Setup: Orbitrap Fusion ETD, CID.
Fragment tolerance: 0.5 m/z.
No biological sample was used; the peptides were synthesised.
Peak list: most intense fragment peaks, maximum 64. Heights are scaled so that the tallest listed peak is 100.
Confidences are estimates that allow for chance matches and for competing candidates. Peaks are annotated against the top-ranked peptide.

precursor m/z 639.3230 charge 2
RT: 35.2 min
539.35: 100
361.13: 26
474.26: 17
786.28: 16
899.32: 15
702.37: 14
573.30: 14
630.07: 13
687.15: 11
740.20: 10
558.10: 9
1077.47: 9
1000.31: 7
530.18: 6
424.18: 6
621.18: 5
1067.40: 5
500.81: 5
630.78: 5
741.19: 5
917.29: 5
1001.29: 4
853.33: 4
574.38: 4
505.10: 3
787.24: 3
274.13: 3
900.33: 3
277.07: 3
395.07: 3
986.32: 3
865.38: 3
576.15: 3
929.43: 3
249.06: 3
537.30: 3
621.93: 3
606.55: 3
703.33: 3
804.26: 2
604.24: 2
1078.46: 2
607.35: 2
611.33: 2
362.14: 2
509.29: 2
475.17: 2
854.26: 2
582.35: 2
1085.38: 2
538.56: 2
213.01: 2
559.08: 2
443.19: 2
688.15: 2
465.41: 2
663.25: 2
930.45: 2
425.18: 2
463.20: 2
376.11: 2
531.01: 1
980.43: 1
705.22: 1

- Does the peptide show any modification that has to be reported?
  No reportable modification.

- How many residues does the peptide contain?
  It contains 11 residues.

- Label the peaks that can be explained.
  274.13 (y2), 361.13 (y3), 362.14 (y3 isotope), 395.07 (b4-H2O), 474.26 (y4), 475.17 (y4 isotope), 539.35 (y9++), 558.10 (b5-H2O), 559.08 (b5-H2O isotope), 573.30 (y5), 574.38 (y5 isotope), 576.15 (b5), 630.07 (p-H2O++), 687.15 (b6-H2O), 688.15 (b6-H2O isotope), 702.37 (y6), 703.33 (y6 isotope), 705.22 (b6), 786.28 (b7-H2O), 787.24 (b7-H2O isotope), 804.26 (b7), 865.38 (y7), 899.32 (b8-H2O), 900.33 (b8-H2O isotope), 917.29 (b8), 986.32 (b9-H2O), 1077.47 (y9), 1078.46 (y9 isotope)

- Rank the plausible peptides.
    EAPDYEVLSVR | 0.99

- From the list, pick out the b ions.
  b5, b6, b7 and b8.

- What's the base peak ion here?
  You are looking at y9++ at m/z 539.35, which corresponds to the last 9 residues (PDYEVLSVR), charge 2+.

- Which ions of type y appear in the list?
  y2, y3, y4, y5, y6, y7 and y9.